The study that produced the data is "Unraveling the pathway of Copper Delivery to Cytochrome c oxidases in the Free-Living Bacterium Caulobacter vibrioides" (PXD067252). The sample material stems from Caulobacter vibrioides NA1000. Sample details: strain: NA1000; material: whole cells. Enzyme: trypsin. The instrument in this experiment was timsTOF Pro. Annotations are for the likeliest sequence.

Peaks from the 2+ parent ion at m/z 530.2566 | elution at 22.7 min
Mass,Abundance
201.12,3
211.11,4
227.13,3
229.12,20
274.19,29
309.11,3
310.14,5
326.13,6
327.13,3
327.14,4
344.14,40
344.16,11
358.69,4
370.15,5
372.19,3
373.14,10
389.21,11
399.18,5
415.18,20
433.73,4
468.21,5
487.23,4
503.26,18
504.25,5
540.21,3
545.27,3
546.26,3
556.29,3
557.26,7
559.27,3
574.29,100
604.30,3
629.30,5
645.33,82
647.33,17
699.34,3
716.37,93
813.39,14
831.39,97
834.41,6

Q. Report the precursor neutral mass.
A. With 1.00728 as the proton mass, (m/z − 1.00728) × 2 = 1058.499 Da.

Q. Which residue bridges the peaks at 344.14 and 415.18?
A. They sit 71.04 apart, and that matches alanine (A) (residue mass 71.04).

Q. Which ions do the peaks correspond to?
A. {"274.19": "y2", "389.21": "y3", "503.26": "y4", "574.29": "y5", "645.33": "y6", "716.37": "y7", "358.69": "y7(2+)", "831.39": "y8", "229.12": "b2", "344.14": "b3", "415.18": "b4", "557.26": "b6", "372.19": "y3-17", "556.29": "y5-18", "699.34": "y7-17", "813.39": "y8-18", "211.11": "b2-18", "326.13": "b3-18", "468.21": "b5-18", "201.12": "a2"}

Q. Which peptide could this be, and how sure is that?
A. DLDAAANDVR - 99%

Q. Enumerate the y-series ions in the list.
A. y2, y3, y4, y5, y6, y7 and y8.

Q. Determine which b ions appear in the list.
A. b2, b3, b4 and b6.

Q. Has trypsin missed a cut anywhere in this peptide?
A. None were missed.